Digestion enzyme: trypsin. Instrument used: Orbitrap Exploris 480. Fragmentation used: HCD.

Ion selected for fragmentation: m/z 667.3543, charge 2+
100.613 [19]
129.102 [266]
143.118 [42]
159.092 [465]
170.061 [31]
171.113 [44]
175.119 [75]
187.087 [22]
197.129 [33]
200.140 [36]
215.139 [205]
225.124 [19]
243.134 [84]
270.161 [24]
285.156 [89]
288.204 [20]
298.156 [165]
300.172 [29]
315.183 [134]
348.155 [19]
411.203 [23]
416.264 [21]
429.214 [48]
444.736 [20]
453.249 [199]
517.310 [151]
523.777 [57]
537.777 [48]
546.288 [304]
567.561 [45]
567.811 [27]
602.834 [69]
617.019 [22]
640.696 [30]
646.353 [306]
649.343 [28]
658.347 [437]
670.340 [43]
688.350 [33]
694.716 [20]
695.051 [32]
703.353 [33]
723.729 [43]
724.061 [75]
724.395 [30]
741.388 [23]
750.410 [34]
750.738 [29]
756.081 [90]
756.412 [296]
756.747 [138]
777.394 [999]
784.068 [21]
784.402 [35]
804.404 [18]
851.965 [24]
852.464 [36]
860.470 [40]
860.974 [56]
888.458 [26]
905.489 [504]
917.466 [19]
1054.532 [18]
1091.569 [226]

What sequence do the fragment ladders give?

For precursor m/z 667.3543 and charge 2+: neutral mass 1332.694 Da.

Beginning at water plus a proton (19.018), read the y ions from the C-terminus:
y1 175.119: +156.101 = R
y2 288.204: +113.085 = L/I
y3 416.264: +128.060 = Q
y4 517.310: +101.046 = T
y5 646.353: +129.043 = E
y6 777.394: +131.041 = M
y7 905.489: +128.095 = K
y8 1091.569: +186.080 = W
Intact peptide (MH+) less the final y ion: 242.13 = tentatively E + L/I, or K + N, order unknown

The b series goes from the N-terminus, and its starting value is a proton (1.007):
b2 243.134: +242.127 = tentatively E + L/I, or K + N, order unknown
b3 429.214: +186.080 = W
b5 688.350: +259.136 = tentatively K + M, order unknown

Combined: (242.127 Da)WKMETQLR. These steps give only the mass of each gap. Leu and Ile weigh the same, so both are written L.

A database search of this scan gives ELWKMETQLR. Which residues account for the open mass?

Gap 242.127 -> EL (242.127)
Total: 1332.686 Da calculated, 1332.694 Da from the precursor.

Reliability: secure, 99%
Fragment assignments: [(777.39, "y6+"), (905.49, "y7+"), (159.09, "imm. W"), (658.35, "parent-H2O++"), (646.35, "y5+"), (546.29, "y8++"), (1091.57, "y8+"), (215.14, "a2+"), (453.25, "y7++"), (517.31, "y4+"), (315.18, "internal WK"), (243.13, "b2+"), (175.12, "y1+"), (602.83, "y9++"), (429.21, "b3+"), (537.78, "y8-NH3++"), (670.34, "b5-H2O+"), (688.35, "b5+"), (300.17, "internal LW"), (888.46, "y7-NH3+"), (411.20, "b3-H2O+"), (416.26, "y3+"), (444.74, "y7-NH3++"), (288.20, "y2+"), (225.12, "b2-H2O+")]